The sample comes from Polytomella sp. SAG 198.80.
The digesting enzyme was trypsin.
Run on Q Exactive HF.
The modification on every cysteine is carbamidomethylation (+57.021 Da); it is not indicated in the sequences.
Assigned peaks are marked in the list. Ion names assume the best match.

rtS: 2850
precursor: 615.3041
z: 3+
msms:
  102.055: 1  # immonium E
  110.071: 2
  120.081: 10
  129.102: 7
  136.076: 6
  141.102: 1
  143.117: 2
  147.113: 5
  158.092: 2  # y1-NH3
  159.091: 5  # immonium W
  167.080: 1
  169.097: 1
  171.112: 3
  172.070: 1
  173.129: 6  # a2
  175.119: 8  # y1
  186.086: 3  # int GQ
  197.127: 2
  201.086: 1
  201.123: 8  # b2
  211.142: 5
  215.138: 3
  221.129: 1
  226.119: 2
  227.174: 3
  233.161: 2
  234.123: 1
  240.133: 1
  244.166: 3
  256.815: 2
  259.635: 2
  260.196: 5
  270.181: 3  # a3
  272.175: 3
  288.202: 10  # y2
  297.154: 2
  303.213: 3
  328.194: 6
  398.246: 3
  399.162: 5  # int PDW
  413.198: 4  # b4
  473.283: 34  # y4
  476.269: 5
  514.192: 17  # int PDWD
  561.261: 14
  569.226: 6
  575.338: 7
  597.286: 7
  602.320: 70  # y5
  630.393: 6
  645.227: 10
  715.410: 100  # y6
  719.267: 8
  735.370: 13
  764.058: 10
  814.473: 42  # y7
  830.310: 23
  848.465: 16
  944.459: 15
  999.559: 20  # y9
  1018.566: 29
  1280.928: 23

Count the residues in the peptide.
It has 16 residues.

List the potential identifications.
1) VTPDWDMGQVLEGQLR, near certain

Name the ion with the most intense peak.
The peak at m/z 715.410 comes from y6, that is, the last 6 residues (LEGQLR), charge 1+.

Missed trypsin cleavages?
The peptide contains none.

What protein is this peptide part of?
GMP synthase [glutamine-hydrolyzing] (PPAR00522_LOCUS17703, A0A7S0YS74, Polytomella parva), residues 201 to 216.

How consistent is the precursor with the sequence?
Against the calculated m/z of 615.3051, the error is -1.6 ppm.